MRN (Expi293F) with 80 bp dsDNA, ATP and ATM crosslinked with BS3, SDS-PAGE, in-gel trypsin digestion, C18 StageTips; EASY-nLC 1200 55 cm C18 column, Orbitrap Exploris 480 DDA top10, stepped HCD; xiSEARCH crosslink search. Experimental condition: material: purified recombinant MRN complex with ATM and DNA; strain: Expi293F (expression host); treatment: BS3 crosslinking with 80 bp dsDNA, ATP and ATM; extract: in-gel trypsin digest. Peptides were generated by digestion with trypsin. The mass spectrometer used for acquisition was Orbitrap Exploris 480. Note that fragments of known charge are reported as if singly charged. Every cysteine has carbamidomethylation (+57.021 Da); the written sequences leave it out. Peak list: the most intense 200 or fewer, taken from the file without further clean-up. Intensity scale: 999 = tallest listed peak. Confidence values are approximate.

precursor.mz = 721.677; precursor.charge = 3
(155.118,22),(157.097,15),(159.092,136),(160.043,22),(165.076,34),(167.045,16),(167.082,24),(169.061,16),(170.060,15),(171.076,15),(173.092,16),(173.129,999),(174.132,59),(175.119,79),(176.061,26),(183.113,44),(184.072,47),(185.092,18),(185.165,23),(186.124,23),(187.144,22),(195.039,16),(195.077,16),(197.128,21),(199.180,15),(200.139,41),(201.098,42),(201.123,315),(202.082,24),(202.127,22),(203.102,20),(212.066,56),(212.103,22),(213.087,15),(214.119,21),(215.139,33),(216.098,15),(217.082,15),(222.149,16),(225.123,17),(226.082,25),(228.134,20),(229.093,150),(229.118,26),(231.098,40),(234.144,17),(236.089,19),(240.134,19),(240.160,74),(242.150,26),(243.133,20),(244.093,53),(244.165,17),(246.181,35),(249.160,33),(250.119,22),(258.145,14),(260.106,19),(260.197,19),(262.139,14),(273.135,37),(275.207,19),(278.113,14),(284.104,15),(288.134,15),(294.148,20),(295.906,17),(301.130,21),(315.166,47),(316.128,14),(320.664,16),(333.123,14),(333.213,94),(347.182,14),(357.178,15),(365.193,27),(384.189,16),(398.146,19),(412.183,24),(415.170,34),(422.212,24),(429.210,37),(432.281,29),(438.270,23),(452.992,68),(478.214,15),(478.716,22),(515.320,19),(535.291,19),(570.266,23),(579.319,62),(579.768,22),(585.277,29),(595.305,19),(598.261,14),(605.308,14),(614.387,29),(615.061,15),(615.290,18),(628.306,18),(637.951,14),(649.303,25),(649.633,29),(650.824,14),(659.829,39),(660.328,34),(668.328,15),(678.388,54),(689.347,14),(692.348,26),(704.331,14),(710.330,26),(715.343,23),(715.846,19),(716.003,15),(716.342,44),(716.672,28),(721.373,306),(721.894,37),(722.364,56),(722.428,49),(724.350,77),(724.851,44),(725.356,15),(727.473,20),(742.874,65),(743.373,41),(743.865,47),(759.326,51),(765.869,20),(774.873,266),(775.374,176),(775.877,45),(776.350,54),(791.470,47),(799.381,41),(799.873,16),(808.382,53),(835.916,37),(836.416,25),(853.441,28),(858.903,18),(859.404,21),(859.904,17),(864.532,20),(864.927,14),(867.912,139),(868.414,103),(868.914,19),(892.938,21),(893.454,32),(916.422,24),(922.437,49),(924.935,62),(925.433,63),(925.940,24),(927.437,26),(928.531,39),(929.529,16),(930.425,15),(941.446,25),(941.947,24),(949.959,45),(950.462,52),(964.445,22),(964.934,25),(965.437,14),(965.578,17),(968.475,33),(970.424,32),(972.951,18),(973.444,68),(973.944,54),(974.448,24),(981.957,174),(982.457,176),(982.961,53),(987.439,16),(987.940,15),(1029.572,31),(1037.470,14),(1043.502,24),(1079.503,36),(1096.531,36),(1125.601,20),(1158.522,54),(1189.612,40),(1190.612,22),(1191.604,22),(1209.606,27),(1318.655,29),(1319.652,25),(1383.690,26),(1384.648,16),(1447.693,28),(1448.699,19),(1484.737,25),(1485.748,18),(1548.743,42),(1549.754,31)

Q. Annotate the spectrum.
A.
| m/z | ion |
|---|---|
| 173.129 | a(2)+ |
| 201.123 | b(2)+ |
| 774.873 | y(13)++ |
| 775.374 | y(13)++ M+1 |
| 982.457 | y(16)++ M+1 |
| 981.957 | y(16)++ |
| 229.093 | NN internal |
| 867.912 | y(14)++ |
| 159.092 | imm W |
| 868.414 | y(14)++ M+1 |
| 333.213 | y(3)+ |
| 724.350 | y(12)++ |
| 973.444 | y(16)-NH3++ |
| 742.874 | y(13)-CH4SO++ |
| 925.433 | y(15)++ M+1 |
| 924.935 | y(15)++ |
| 579.319 | y(5)+ |
| 174.132 | a(2)+ M+1 |
| 678.388 | y(6)+ |
| 973.944 | y(16)-NH3++ M+1 |
| 982.961 | y(16)++ M+2 |
| 950.462 | y(16)-CH4SO++ M+1 |
| 791.470 | y(7)+ |
| 315.166 | b(3)+ |
| 949.959 | y(16)-CH4SO++ |
| 775.877 | y(13)++ M+2 |
| 716.342 | b(6)+ |
| 724.851 | y(12)++ M+1 |
| 183.113 | b(2)-H2O+ |
| 1548.743 | y(13)+ |
| 201.098 | NN-CO internal |
| 743.373 | y(13)-CH4SO++ M+1 |
| 231.098 | TE internal |
| 1189.612 | y(10)+ |
| 928.531 | y(8)+ |
| 659.829 | y(11)++ |
| 429.210 | b(4)+ |
| 273.135 | NW-CO internal |
| 835.916 | y(14)-CH4SO++ |
| 246.181 | y(2)+ |
| 660.328 | y(11)++ M+1 |
| 415.170 | NNW internal |
| 1029.572 | y(9)+ |
| 1549.754 | y(13)+ M+1 |
| 432.281 | y(4)+ |
| 614.387 | y(6)-CH4SO+ |
| 1318.655 | y(11)+ |
| 1447.693 | y(12)+ |
| 692.348 | y(12)-CH4SO++ |
| 1383.690 | y(12)-CH4SO+ |
| 836.416 | y(14)-CH4SO++ M+1 |
| 1484.737 | y(13)-CH4SO+ |
| 1319.652 | y(11)+ M+1 |
| 925.940 | y(15)++ M+2 |
| 916.422 | y(15)-NH3++ |
| 412.183 | b(4)-NH3+ |
| 974.448 | y(16)-NH3++ M+2 |
| 715.343 | y(12)-H2O++ |
| 186.124 | VN-CO internal |
| 1190.612 | y(10)+ M+1 |
| 202.127 | b(2)+ M+1 |
| 859.404 | y(14)-NH3++ |
| 892.938 | y(15)-CH4SO++ |
| 301.130 | NW internal |
| 214.119 | VN internal |
| 727.473 | y(7)-CH4SO+ |
| 864.532 | y(8)-CH4SO+ |
| 203.102 | TE-CO internal |
| 765.869 | y(13)-H2O++ |
| 515.320 | y(5)-CH4SO+ |
| 715.846 | y(12)-H2O++ M+1 |
| 595.305 | y(10)++ |
| 1448.699 | y(12)+ M+1 |
| 868.914 | y(14)++ M+2 |
| 972.951 | y(16)-H2O++ |
| 615.290 | b(5)+ |
| 1485.748 | y(13)-CH4SO+ M+1 |
| 858.903 | y(14)-H2O++ |
| 965.578 | y(9)-CH4SO+ |
| 859.904 | y(14)-NH3++ M+1 |
| 929.529 | y(8)+ M+1 |
| 716.003 | p-NH3+++ |
| 288.134 | WT internal |
| 725.356 | y(12)++ M+2 |
| 213.087 | TE-H2O internal |
| 650.824 | y(11)-H2O++ |
| 598.261 | b(5)-NH3+ |

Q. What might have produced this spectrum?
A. {"TVNNWTEECTHLVM(ox)VSVK": "99%"}

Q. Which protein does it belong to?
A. Nibrin (NBN, O60934), residues 139 to 156.

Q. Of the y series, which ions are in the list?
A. y2, y3, y4, y5, y6, y7, y8, y9, y10, y11, y12, y13, y14, y15 and y16.

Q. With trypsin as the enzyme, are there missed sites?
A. Missed cleavages: none.